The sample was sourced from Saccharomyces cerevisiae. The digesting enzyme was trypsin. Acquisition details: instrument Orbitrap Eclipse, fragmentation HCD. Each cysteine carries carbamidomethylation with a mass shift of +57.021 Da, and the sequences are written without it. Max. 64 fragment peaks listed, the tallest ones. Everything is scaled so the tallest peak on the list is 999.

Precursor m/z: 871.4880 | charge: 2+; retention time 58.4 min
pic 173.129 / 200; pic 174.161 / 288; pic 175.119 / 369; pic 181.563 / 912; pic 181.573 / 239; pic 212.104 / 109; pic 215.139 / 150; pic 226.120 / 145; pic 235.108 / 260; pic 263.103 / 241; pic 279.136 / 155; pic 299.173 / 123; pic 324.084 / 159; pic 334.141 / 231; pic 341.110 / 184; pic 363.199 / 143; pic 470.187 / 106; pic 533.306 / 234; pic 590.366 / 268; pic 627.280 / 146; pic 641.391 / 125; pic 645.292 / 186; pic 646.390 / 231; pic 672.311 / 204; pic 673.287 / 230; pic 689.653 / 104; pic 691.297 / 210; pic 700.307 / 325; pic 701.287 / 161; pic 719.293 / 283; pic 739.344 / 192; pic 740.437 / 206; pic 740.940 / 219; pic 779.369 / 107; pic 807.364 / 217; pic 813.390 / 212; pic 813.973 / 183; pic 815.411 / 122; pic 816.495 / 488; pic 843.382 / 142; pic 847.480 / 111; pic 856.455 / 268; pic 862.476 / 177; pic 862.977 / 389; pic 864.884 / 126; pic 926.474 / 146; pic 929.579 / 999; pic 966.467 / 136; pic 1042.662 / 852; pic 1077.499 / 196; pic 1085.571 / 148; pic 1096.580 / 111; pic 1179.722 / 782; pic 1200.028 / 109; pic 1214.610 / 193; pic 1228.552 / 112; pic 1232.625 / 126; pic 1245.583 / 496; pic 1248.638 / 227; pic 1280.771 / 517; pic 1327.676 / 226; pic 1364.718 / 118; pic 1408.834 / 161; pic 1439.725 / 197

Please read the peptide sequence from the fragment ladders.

With a charge of 2+, the precursor at m/z 871.4880 amounts to 1740.961 Da as a neutral molecule.

With water plus a proton (19.018) as the starting point, the y ladder from the C-terminus reads:
y1 175.119: +156.101 = R
y3 363.199: +188.080 = a mass that would fit G + M, or S + T
y? 533.306: +170.107 = a mass that would fit A + V, or G + L/I
y? 646.390: +113.084 = L/I
y? 816.495: +170.105 = a mass that would fit A + V, or G + L/I
y? 929.579: +113.084 = L/I
y? 1042.662: +113.083 = L/I
y? 1179.722: +137.060 = H
y? 1280.771: +101.049 = T
y? 1408.834: +128.063 = Q
Subtract the last y ion from the whole peptide (MH+): 333.13 = a mass that would fit F + W

With a proton (1.007) as the starting point, the b ladder from the N-terminus reads:
b2 263.103: +262.096 = a mass that would fit D + F, or M + M
b3 334.141: +71.038 = A
b? 700.307: +366.166 = a gap (residues unknown)
b? 813.390: +113.083 = L/I
b? 926.474: +113.084 = L/I
b? 1096.580: +170.106 = a mass that would fit A + V, or G + L/I

These steps get as far as (262.096 Da)AQTHLL(170.106 Da)L(170.107 Da)(188.080 Da)R, leaving the gaps open. L stands for leucine or isoleucine, which have the same mass.

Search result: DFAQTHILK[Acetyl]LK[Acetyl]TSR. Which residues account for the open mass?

262.096: DF, 262.095 by calculation
170.106: K[Acetyl], 170.106 by calculation
170.107: K[Acetyl], 170.106 by calculation
188.080: TS, 188.080 by calculation
The peptide's calculated mass is 1740.952 Da.

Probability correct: 0.90
Peak annotations: y7 = 929.579; y8 = 1042.662; y9 = 1179.722; y10 = 1280.771; y6 = 816.495; parent-NH3++ = 862.977; y1 = 175.119; b6 = 700.307; y9++ = 590.366; a2 = 235.108; b2 = 263.103; y4 = 533.306; y5 = 646.390; b3 = 334.141; y12++ M+1 = 740.940; b7 = 813.390; y12++ = 740.437; a6 = 672.311; y13++ = 813.973; parent-H2O++ = 862.476; y11 = 1408.834; b8 = 926.474; y3 = 363.199; b9 = 1096.580